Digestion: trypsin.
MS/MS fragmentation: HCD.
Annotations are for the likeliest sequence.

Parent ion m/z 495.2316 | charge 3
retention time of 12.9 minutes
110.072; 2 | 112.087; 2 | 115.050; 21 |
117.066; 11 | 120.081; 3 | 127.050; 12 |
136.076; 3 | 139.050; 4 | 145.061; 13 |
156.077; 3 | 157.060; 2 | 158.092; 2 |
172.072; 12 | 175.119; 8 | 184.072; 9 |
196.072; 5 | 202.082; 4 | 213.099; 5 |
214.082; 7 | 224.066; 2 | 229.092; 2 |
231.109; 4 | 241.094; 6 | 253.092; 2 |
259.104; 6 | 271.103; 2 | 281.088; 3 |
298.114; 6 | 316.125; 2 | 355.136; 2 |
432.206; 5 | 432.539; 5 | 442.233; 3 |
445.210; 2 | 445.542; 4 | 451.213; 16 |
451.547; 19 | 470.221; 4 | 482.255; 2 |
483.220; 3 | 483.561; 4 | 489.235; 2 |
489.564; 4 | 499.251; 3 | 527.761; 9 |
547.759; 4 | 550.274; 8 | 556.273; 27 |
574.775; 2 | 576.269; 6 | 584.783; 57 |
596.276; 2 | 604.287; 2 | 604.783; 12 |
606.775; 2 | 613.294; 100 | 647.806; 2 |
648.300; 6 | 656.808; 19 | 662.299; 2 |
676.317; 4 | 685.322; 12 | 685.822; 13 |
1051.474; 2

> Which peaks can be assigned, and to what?
immonium R-NH3 112.087 | b2 115.050 | int(GS-CO) 117.066 | immonium F 120.081 | int(GS-H2O) 127.050 | immonium Y 136.076 | int(GS) 145.061 | y1-NH3 158.092 | b3 172.072 | y1 175.119 | int(GGS-H2O) 184.072 | int(GGS) 202.082 | int(GGN) 229.092 | a4 231.109 | b4-H2O 241.094 | b4 259.104 | b5-H2O 298.114 | b5 316.125 | b6-H2O 355.136 | y7++ 442.233 | y8++ 499.251 | y9++ 527.761 | y10-NH3++ 547.759 | y5 550.274 | y10++ 556.273 | y11-NH3++ 576.269 | y11++ 584.783 | y12-NH3++ 604.783 | y12++ 613.294 | y13-H2O++ 647.806 | y13-NH3++ 648.300 | y13++ 656.808 | y14-H2O++ 676.317 | y14++ 685.322 | y14++ isotope 685.822

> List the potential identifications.
  GGGSGGGGNYR(+14.02)GGFNR (confidence 0.99)

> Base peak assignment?
The peak at m/z 613.294 is assigned to y12++, which represents the last 12 residues (GGGGNYRGGFNR), charge 2+.